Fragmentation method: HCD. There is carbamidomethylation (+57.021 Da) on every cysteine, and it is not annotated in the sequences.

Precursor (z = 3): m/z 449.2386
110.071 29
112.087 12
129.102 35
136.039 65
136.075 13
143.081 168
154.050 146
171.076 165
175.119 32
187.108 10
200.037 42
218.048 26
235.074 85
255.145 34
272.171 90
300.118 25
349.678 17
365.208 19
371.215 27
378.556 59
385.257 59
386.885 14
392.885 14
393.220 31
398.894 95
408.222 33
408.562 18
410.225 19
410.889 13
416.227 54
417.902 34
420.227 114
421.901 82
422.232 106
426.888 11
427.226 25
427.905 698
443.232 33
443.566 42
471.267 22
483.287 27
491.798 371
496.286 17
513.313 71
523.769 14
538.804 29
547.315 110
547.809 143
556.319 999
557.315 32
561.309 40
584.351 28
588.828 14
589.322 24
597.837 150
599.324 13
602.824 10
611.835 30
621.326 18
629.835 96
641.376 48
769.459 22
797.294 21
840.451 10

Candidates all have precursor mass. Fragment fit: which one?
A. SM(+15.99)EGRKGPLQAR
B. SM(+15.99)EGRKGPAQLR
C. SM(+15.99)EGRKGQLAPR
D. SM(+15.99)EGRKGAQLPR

SM(+15.99)EGRKGAQLPR, labeled D. Count of matched b and y ions: 8 for A, 8 for B, 9 for C and 11 for D.

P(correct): 0.99
Peak labels: 112.087 [imm(R-17)], 171.076 [b2-64], 175.119 [y1], 235.074 [b2], 255.145 [y2-17], 272.171 [y2], 300.118 [b3-64], 371.215 [y10(3+)], 385.257 [y3], 420.227 [y11(3+)], 427.905 [precursor-64(3+)], 443.232 [precursor-18(3+)], 443.566 [precursor-17(3+)], 471.267 [internal-EGRK], 483.287 [y9-17(2+)], 491.798 [y9(2+)], 496.286 [y4-17], 513.313 [y4], 547.315 [y10-18(2+)], 547.809 [y10-17(2+)], 556.319 [y10(2+)], 584.351 [y5], 597.837 [y11-64(2+)], 621.326 [y11-17(2+)], 629.835 [y11(2+)], 641.376 [y6], 769.459 [y7]